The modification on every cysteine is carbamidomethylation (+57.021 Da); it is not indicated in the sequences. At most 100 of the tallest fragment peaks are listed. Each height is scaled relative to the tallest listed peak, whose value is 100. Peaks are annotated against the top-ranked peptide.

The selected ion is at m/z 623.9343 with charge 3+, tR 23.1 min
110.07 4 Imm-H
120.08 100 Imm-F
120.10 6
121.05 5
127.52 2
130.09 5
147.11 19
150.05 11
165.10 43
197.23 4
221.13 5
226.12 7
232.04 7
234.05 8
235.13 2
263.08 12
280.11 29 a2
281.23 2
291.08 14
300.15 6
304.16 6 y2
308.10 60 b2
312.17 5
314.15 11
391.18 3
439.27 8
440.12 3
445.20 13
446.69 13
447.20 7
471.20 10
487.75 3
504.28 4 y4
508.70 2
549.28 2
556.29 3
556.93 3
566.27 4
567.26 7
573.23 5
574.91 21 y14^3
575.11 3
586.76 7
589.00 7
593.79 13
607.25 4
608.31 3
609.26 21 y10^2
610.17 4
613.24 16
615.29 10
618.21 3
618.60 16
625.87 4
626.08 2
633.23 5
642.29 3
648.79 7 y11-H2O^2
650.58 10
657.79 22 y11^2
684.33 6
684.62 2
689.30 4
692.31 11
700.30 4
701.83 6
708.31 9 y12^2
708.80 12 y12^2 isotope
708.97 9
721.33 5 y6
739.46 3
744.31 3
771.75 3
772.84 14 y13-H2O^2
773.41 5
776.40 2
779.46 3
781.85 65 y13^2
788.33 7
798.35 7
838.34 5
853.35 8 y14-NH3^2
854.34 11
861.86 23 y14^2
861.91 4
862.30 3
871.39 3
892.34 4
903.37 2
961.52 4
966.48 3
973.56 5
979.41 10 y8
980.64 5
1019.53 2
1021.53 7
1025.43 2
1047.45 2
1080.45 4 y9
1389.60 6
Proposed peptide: FCFTPHTEEGCLSER
How sure: 0.99
PTMs: only the fixed ones | Precursor error: -0.6 ppm | Share of listed intensity explained: 45% | Bond coverage: 10 of 14 | Protein: Fatty acid synthase (FASN, P49327) | Taxon: Homo sapiens | Neutral mass: 1868.781 Da | Order not fixed by the main ion series: G10-C11, L12-S13, E14-R15

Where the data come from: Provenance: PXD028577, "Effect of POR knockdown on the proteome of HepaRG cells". The origin of the sample is Homo sapiens. Conditions of this sample: strain: HepaRG; material: differentiated HepaRG cells. Protease: trypsin. Instrument of acquisition: 6550 iFunnel Q-TOF LC/MS.